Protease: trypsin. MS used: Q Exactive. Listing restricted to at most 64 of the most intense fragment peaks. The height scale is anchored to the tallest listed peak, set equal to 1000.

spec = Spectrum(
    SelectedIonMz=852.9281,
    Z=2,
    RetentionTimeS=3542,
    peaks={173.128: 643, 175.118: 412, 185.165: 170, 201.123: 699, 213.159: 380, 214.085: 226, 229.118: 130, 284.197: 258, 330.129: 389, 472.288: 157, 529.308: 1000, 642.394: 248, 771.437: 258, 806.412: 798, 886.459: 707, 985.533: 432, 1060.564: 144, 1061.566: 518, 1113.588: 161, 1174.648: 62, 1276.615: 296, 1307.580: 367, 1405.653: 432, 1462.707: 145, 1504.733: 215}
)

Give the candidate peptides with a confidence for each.
TVVEM[+31.9898]QVDEIGPSLR (fairly high, 90%)

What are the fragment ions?
529.308 is y5 | 886.459 is y8 | 201.123 is b2 | 173.128 is a2 | 1405.653 is y12 | 985.533 is y9 | 175.118 is y1 | 1276.615 is y11 | 771.437 is y7 | 642.394 is y6 | 1504.733 is y13 | 1113.588 is y10 | 472.288 is y4 | 229.118 is int(VE)